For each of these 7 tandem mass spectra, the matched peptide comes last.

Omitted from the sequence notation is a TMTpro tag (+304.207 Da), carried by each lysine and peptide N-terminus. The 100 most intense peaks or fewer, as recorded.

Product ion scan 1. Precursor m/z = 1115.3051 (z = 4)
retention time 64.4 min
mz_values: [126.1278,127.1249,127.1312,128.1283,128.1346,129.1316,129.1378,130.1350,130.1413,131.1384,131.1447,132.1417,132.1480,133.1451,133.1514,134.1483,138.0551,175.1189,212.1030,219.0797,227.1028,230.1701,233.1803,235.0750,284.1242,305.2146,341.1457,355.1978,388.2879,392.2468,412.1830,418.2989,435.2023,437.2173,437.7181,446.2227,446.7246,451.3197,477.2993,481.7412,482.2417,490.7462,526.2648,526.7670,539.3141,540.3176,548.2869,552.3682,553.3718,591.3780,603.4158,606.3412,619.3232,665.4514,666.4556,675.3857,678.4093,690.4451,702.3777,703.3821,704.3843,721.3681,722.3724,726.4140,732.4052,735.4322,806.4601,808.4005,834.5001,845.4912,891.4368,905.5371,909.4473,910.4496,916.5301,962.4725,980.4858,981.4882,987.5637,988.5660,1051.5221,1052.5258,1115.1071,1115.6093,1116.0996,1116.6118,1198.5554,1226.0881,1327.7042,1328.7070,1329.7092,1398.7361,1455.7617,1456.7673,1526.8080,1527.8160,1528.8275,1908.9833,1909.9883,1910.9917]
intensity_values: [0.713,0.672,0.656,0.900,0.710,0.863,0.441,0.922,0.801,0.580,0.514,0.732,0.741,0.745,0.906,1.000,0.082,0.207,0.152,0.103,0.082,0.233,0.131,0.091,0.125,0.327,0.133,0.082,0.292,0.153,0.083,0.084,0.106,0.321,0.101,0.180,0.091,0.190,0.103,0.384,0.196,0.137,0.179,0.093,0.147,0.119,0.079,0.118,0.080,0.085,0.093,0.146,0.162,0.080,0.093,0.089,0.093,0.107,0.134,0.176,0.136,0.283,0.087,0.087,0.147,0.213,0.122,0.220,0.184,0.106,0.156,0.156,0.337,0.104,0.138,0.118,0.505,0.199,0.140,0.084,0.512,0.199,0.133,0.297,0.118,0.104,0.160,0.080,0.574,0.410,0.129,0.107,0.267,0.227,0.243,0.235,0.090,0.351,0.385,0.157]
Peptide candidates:
1. TAEDSTAAM[Oxidation]SSDSAAGSSAKVPEGVAGAPNEAALLALMER, 99%
Calculated monoisotopic mass: 4457.2187 Da; Precursor mass error: -6.1 ppm; Share of listed intensity explained: 79%
Interpreted peaks: reporter ion at 126.13, reporter ion at 127.12, reporter ion at 127.13, reporter ion at 128.13, reporter ion at 128.13, reporter ion at 129.13, reporter ion at 129.14, reporter ion at 130.14, reporter ion at 130.14, reporter ion at 131.14, reporter ion at 131.14, reporter ion at 132.14, reporter ion at 132.15, reporter ion at 133.15, reporter ion at 133.15, reporter ion at 134.15, y(1) at 175.12, int. PN at 212.10, int. AM[Oxidation] at 219.08, int. PE at 227.10, int. M[Oxidation]S at 235.08, int. PEG at 284.12, whole tag at 305.21, int. PNE at 341.15, int. APNE at 412.18, y(3) at 435.20, b(2) at 477.30, y(4) at 548.29, int. SAK at 591.38, int. AKV at 603.42, b(3) at 606.34, y(5) at 619.32, int. SSAK at 678.41, int. SAKV at 690.45, b(4) at 721.37, b(4) M+1 at 722.37, y(6) at 732.41, b(5) at 808.40, y(7) at 845.49, b(6)-H2O at 891.44, b(6) at 909.45, b(6) M+1 at 910.45, y(8) at 916.53, b(7)-H2O at 962.47, b(7) at 980.49, b(7) M+1 at 981.49, y(9) at 987.56, y(9) M+1 at 988.57, b(8) at 1051.52, b(8) M+1 at 1052.53, b(9) at 1198.56, b(20)++ at 1226.09, y(12) at 1327.70, y(12) M+1 at 1328.71, y(12) M+2 at 1329.71, y(13) at 1398.74, y(14) at 1455.76, y(14) M+1 at 1456.77, y(15) at 1526.81, y(15) M+1 at 1527.82, y(15) M+2 at 1528.83, y(19) at 1908.98, y(19) M+1 at 1909.99, y(19) M+2 at 1910.99

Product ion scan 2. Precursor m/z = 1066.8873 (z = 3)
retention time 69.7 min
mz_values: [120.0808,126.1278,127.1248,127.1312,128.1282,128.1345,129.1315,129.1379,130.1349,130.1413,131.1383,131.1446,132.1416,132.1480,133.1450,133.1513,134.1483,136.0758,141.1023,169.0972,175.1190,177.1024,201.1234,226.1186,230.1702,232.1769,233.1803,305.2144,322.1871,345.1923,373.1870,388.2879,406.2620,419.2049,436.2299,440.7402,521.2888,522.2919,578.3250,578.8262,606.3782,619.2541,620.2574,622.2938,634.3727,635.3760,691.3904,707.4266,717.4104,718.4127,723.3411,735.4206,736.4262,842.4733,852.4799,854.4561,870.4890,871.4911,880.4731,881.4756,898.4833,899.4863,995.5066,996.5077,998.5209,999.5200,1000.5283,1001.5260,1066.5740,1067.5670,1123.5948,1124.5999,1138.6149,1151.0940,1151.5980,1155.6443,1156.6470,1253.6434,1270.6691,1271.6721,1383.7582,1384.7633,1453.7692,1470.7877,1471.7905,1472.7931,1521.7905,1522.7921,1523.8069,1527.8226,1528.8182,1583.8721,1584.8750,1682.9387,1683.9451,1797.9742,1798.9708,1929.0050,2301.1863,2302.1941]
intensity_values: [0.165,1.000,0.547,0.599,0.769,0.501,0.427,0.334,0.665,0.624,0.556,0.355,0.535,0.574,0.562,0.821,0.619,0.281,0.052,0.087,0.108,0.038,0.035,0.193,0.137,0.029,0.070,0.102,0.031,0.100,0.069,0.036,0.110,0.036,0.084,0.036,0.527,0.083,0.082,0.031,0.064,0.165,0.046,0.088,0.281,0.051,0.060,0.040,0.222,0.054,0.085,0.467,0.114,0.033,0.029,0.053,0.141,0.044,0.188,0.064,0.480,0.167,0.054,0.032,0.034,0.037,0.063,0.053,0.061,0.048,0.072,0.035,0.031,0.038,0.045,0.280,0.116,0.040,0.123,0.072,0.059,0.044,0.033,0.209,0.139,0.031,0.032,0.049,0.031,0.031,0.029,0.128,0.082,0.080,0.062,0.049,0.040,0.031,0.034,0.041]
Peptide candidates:
1. TDITYPAGFMDVISIDKTGENFR, 99%
Calculated monoisotopic mass: 3197.6564 Da; Precursor mass error: -5.1 ppm; Share of listed intensity explained: 93%
Interpreted peaks: imm(F) at 120.08, reporter ion at 126.13, reporter ion at 127.12, reporter ion at 127.13, reporter ion at 128.13, reporter ion at 128.13, reporter ion at 129.13, reporter ion at 129.14, reporter ion at 130.13, reporter ion at 130.14, reporter ion at 131.14, reporter ion at 131.14, reporter ion at 132.14, reporter ion at 132.15, reporter ion at 133.15, reporter ion at 133.15, reporter ion at 134.15, imm(Y) at 136.08, int. PA-CO at 141.10, int. PA at 169.10, y(1) at 175.12, int. IS at 201.12, int. PAG at 226.12, whole tag at 305.21, y(2) at 322.19, int. PAGF at 373.19, b(1) at 406.26, y(3)-NH3 at 419.20, y(3) at 436.23, b(2) at 521.29, b(2) M+1 at 522.29, y(7)++ at 578.33, y(7)++ M+1 at 578.83, a(3) at 606.38, int. PAGFMD at 619.25, int. PAGFMD M+1 at 620.26, y(5) at 622.29, b(3) at 634.37, b(3) M+1 at 635.38, a(4) at 707.43, b(4)-H2O at 717.41, b(4)-H2O M+1 at 718.41, y(6) at 723.34, b(4) at 735.42, b(4) M+1 at 736.43, a(5) at 870.49, a(5) M+1 at 871.49, b(5)-H2O at 880.47, b(5)-H2O M+1 at 881.48, b(5) at 898.48, b(5) M+1 at 899.49, b(8) at 1123.59, b(8) M+1 at 1124.60, y(7)-NH3 at 1138.61, y(18)++ at 1151.09, y(18)++ M+1 at 1151.60, y(7) at 1155.64, y(7) M+1 at 1156.65, y(8)-NH3 at 1253.64, b(9) at 1270.67, b(9) M+1 at 1271.67, y(9) at 1383.76, y(9) M+1 at 1384.76, y(10)-NH3 at 1453.77, y(10) at 1470.79, y(10) M+1 at 1471.79, y(10) M+2 at 1472.79, y(11) at 1583.87, y(11) M+1 at 1584.88, y(12) at 1682.94, y(12) M+1 at 1683.95, y(13) at 1797.97, y(13) M+1 at 1798.97, b(15) at 1929.01, y(18) at 2301.19, y(18) M+1 at 2302.19

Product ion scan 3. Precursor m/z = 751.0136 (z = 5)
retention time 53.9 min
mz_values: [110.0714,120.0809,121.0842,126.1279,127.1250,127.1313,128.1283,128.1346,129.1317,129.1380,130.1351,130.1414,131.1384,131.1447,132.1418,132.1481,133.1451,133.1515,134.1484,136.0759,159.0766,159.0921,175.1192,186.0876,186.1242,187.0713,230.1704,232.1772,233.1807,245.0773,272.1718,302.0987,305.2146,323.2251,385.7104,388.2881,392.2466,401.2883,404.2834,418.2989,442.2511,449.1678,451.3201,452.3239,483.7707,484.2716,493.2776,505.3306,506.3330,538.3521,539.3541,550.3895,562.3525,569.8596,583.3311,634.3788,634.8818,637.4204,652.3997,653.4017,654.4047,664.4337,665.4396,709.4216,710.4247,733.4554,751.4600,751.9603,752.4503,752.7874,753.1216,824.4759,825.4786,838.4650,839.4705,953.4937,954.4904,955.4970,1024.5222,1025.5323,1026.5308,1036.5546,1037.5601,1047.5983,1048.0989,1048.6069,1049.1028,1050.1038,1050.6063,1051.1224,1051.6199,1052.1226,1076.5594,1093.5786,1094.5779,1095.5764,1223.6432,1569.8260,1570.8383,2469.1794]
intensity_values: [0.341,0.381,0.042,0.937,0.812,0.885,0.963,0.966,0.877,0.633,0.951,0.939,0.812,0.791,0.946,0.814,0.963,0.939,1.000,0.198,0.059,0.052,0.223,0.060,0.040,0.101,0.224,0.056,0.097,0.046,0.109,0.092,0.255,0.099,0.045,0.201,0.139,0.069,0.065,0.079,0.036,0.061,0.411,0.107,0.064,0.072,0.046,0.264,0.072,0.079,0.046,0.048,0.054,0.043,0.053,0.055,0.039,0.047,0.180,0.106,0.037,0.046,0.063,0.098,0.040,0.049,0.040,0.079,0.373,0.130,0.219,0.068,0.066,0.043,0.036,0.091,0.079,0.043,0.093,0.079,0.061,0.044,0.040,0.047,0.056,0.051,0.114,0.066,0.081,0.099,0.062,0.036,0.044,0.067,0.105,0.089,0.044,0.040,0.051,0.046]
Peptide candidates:
1. SIFGEDALANVSIEKPIHQGPDAAVTGHIR, 90%
Calculated monoisotopic mass: 3750.0350 Da; Precursor mass error: -0.9 ppm; Share of listed intensity explained: 79%
Interpreted peaks: imm(H) at 110.07, imm(F) at 120.08, imm(F) M+1 at 121.08, reporter ion at 126.13, reporter ion at 127.13, reporter ion at 127.13, reporter ion at 128.13, reporter ion at 128.13, reporter ion at 129.13, reporter ion at 129.14, reporter ion at 130.14, reporter ion at 130.14, reporter ion at 131.14, reporter ion at 131.14, reporter ion at 132.14, reporter ion at 132.15, reporter ion at 133.15, reporter ion at 133.15, reporter ion at 134.15, y(1) at 175.12, int. GED at 302.10, whole tag at 305.21, b(1) at 392.25, int. FGED at 449.17, b(2) at 505.33, b(2) M+1 at 506.33, y(5) at 583.33, b(3) at 652.40, b(3) M+1 at 653.40, b(3) M+2 at 654.40, b(4) at 709.42, b(4) M+1 at 710.42, y(8) at 824.48, y(8) M+1 at 825.48, b(5) at 838.47, b(5) M+1 at 839.47, b(6) at 953.49, b(6) M+1 at 954.49, b(6) M+2 at 955.50, b(7) at 1024.52, b(7) M+1 at 1025.53, b(7) M+2 at 1026.53, y(10) at 1036.55, y(10) M+1 at 1037.56, y(11)-NH3 at 1076.56, y(11) at 1093.58

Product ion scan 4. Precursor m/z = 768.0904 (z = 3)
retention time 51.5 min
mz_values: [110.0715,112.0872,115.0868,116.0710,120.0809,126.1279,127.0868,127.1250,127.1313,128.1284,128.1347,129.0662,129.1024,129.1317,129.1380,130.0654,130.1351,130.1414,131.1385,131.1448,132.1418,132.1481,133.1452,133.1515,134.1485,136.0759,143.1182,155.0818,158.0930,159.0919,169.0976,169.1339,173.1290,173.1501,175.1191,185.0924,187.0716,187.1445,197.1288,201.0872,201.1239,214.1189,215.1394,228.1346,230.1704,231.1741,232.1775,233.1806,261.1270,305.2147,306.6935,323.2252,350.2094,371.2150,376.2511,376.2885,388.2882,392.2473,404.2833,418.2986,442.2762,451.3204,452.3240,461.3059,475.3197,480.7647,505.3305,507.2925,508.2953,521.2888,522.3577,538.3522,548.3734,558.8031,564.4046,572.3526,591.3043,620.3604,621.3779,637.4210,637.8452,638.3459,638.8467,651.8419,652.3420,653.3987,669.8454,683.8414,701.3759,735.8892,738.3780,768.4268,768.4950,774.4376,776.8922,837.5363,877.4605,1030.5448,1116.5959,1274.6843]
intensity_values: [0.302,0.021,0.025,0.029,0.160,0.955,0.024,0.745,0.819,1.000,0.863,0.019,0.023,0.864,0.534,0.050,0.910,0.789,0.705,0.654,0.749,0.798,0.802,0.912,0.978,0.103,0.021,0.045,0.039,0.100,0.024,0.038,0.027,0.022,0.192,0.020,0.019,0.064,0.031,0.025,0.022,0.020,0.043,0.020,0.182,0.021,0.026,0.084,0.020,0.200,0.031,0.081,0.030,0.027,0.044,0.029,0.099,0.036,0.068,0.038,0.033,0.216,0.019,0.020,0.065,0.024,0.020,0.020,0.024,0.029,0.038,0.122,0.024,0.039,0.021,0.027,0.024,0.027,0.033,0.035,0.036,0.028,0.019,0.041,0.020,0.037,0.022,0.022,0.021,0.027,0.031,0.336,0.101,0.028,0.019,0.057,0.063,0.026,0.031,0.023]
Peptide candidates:
1. LREM[Oxidation]ESNWVSLVSK, 90%
Calculated monoisotopic mass: 2301.2648 Da; Precursor mass error: -6.7 ppm; Share of listed intensity explained: 80%
Interpreted peaks: imm(R-NH3) at 112.09, reporter ion at 126.13, reporter ion at 127.13, reporter ion at 127.13, reporter ion at 128.13, reporter ion at 128.13, reporter ion at 129.13, reporter ion at 129.14, reporter ion at 130.14, reporter ion at 130.14, reporter ion at 131.14, reporter ion at 131.14, reporter ion at 132.14, reporter ion at 132.15, reporter ion at 133.15, reporter ion at 133.15, reporter ion at 134.15, imm(W) at 159.09, whole tag at 305.21, b(1) at 418.30, y(1) at 451.32, y(1) M+1 at 452.32, y(2) at 538.35, y(3) at 637.42, b(8)++ at 683.84, b(10)++ at 776.89, y(5) at 837.54, b(7)-CH4SO at 1116.60

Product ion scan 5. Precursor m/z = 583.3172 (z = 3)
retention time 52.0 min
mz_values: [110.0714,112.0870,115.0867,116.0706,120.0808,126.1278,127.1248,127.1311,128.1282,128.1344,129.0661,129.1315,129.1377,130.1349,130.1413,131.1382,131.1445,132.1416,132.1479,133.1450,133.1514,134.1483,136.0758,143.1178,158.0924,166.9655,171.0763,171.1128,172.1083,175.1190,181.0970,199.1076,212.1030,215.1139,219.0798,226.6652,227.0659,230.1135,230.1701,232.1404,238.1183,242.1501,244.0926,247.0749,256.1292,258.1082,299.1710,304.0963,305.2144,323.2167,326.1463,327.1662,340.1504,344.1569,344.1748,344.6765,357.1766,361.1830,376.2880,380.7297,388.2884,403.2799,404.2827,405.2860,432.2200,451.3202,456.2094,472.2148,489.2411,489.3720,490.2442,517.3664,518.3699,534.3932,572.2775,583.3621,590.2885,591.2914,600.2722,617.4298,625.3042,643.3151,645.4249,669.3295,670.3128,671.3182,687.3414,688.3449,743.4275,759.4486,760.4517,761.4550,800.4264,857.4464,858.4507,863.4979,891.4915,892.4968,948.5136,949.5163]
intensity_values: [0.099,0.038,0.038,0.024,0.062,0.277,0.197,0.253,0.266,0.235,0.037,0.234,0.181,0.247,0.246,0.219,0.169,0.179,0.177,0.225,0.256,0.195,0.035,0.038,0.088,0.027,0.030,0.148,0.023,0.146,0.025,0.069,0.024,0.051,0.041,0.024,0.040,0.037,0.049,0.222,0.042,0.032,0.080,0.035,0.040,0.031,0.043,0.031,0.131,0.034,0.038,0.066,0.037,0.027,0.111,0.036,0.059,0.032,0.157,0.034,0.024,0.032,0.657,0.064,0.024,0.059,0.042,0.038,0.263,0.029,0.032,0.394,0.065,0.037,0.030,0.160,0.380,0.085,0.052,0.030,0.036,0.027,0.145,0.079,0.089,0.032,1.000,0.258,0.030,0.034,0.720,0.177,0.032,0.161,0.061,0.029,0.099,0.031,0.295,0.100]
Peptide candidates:
1. VLQDMGLPTGAEGR, 99%
Calculated monoisotopic mass: 1746.9259 Da; Precursor mass error: +2.2 ppm; Share of listed intensity explained: 91%
Interpreted peaks: imm(R-NH3) at 112.09, reporter ion at 126.13, reporter ion at 127.12, reporter ion at 127.13, reporter ion at 128.13, reporter ion at 128.13, int. GA at 129.07, reporter ion at 129.13, reporter ion at 129.14, reporter ion at 130.13, reporter ion at 130.14, reporter ion at 131.14, reporter ion at 131.14, reporter ion at 132.14, reporter ion at 132.15, reporter ion at 133.15, reporter ion at 133.15, reporter ion at 134.15, int. GL-CO at 143.12, y(1)-NH3 at 158.09, int. GL at 171.11, y(1) at 175.12, y(3)++ at 181.10, int. PT at 199.11, int. TGA-H2O at 212.10, y(2)-NH3 at 215.11, int. DM-CO at 219.08, int. TGA at 230.11, y(2) at 232.14, int. PTG-H2O at 238.12, int. LQ at 242.15, int. QD at 244.09, int. DM at 247.07, int. PTG at 256.13, int. GAE at 258.11, int. DMG at 304.10, whole tag at 305.21, int. PTGA at 327.17, y(3)-NH3 at 344.16, y(7)++ at 344.17, y(7)++ M+1 at 344.68, int. LQD at 357.18, y(3) at 361.18, a(1) at 376.29, b(1) at 404.28, b(1) M+1 at 405.29, y(4) at 432.22, int. PTGAE at 456.21, y(5)-NH3 at 472.21, y(5) at 489.24, a(2) at 489.37, y(5) M+1 at 490.24, b(2) at 517.37, b(2) M+1 at 518.37, y(6)-H2O at 572.28, y(6) at 590.29, y(6) M+1 at 591.29, a(3) at 617.43, b(3) at 645.42, y(7)-H2O at 669.33, y(7)-NH3 at 670.31, y(7)-NH3 M+1 at 671.32, y(7) at 687.34, y(7) M+1 at 688.34, b(4)-NH3 at 743.43, b(4) at 760.45, b(4) M+1 at 761.46, y(8) at 800.43, y(9) at 857.45, y(9) M+1 at 858.45, a(5) at 863.50, b(5) at 891.49, b(5) M+1 at 892.50, b(6) at 948.51, b(6) M+1 at 949.52

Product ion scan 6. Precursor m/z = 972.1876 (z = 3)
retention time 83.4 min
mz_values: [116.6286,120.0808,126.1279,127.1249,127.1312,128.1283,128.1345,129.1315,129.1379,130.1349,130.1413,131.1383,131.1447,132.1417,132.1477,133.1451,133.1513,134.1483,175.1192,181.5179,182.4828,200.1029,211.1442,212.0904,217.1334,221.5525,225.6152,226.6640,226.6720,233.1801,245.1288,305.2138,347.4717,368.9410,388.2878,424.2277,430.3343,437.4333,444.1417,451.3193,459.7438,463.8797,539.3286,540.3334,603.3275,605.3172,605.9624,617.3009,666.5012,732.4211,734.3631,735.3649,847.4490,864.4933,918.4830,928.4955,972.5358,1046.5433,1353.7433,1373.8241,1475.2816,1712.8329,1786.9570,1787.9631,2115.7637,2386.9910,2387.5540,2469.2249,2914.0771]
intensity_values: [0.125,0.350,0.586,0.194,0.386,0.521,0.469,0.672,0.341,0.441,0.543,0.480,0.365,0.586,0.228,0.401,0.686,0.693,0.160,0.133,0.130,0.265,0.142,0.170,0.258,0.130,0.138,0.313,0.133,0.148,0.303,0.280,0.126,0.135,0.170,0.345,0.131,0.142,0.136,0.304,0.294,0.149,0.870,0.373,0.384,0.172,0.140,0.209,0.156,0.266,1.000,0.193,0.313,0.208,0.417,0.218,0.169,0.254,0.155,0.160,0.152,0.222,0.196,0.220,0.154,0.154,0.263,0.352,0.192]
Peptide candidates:
1. GGGEELAQLAGVPFLGSVPLDPALM[Oxidation]R, 90%
Calculated monoisotopic mass: 2913.5595 Da; Precursor mass error: -6.3 ppm; Share of listed intensity explained: 65%
Interpreted peaks: imm(F) at 120.08, reporter ion at 126.13, reporter ion at 127.12, reporter ion at 127.13, reporter ion at 128.13, reporter ion at 128.13, reporter ion at 129.13, reporter ion at 129.14, reporter ion at 130.13, reporter ion at 130.14, reporter ion at 131.14, reporter ion at 131.14, reporter ion at 132.14, reporter ion at 132.15, reporter ion at 133.15, reporter ion at 133.15, reporter ion at 134.15, y(1) at 175.12, y(4)-NH3++ at 245.13, whole tag at 305.21, y(5)-CH4SO at 539.33, y(5)-CH4SO M+1 at 540.33, y(5) at 603.33, b(4) at 605.32, b(5) at 734.36, b(5) M+1 at 735.36, b(6) at 847.45, y(8)-CH4SO at 864.49, b(7) at 918.48, y(8) at 928.50, b(8) at 1046.54

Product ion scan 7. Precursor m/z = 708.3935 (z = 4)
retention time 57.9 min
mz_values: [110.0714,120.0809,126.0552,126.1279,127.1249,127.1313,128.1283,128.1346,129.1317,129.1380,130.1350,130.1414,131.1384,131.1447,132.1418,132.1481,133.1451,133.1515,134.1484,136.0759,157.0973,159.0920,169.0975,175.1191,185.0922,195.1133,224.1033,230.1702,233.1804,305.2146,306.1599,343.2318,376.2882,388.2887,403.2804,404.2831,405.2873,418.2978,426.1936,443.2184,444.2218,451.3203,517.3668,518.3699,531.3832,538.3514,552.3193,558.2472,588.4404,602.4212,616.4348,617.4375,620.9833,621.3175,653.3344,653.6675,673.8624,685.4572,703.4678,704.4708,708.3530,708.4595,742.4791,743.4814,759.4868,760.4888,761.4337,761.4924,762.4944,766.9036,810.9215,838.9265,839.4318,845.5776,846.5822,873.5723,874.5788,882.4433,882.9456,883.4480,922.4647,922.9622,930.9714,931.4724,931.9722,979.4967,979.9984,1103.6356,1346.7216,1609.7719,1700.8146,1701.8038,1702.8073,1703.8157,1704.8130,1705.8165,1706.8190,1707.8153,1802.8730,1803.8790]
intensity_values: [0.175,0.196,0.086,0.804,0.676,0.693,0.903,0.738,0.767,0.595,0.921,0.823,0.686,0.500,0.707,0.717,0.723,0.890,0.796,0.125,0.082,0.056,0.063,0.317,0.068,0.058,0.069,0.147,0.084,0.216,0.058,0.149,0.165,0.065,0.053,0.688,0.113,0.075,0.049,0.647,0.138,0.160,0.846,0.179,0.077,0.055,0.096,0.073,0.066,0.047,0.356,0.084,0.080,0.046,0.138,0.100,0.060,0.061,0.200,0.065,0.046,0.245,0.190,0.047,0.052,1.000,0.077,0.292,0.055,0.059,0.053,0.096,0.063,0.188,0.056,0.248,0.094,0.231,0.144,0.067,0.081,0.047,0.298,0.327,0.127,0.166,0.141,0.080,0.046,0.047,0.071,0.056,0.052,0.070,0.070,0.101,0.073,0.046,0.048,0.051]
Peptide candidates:
1. VLVSGLPPSGSWQDLKDHMR, 99%
Calculated monoisotopic mass: 2829.5457 Da; Precursor mass error: -0.3 ppm; Share of listed intensity explained: 89%
Interpreted peaks: imm(H) at 110.07, reporter ion at 126.13, reporter ion at 127.12, reporter ion at 127.13, reporter ion at 128.13, reporter ion at 128.13, reporter ion at 129.13, reporter ion at 129.14, reporter ion at 130.14, reporter ion at 130.14, reporter ion at 131.14, reporter ion at 131.14, reporter ion at 132.14, reporter ion at 132.15, reporter ion at 133.15, reporter ion at 133.15, reporter ion at 134.15, int. PS-CO at 157.10, imm(W) at 159.09, y(1) at 175.12, int. PS at 185.09, int. PP at 195.11, whole tag at 305.21, y(2) at 306.16, a(1) at 376.29, b(1) at 404.28, b(1) M+1 at 405.29, y(3)-NH3 at 426.19, y(3) at 443.22, y(3) M+1 at 444.22, b(2) at 517.37, b(2) M+1 at 518.37, y(6)++ at 552.32, y(4) at 558.25, a(3) at 588.44, b(3) at 616.43, b(3) M+1 at 617.44, y(13)+++ at 620.98, y(13)+++ M+1 at 621.32, y(14)+++ at 653.33, y(14)+++ M+1 at 653.67, y(8)++ at 673.86, b(4)-H2O at 685.46, b(4) at 703.47, b(4) M+1 at 704.47, b(5)-H2O at 742.48, b(5)-H2O M+1 at 743.48, b(5) at 760.49, b(5) M+1 at 761.49, b(5) M+2 at 762.49, y(9)++ at 766.90, y(11)++ at 838.93, y(11)++ M+1 at 839.43, a(6) at 845.58, a(6) M+1 at 846.58, b(6) at 873.57, b(6) M+1 at 874.58, y(12)++ at 882.44, y(12)++ M+1 at 882.95, y(12)++ M+2 at 883.45, y(13)-NH3++ at 922.46, y(13)-NH3++ M+1 at 922.96, y(13)++ at 930.97, y(13)++ M+1 at 931.47, y(13)++ M+2 at 931.97, y(14)++ at 979.50, y(14)++ M+1 at 980.00, y(6) at 1103.64, y(8) at 1346.72

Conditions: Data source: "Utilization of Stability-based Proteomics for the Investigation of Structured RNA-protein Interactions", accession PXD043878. Source organism: Homo sapiens. Peptides were generated by digestion with trypsin. Peptides were fragmented with HCD and the spectra were recorded on Orbitrap Exploris 480.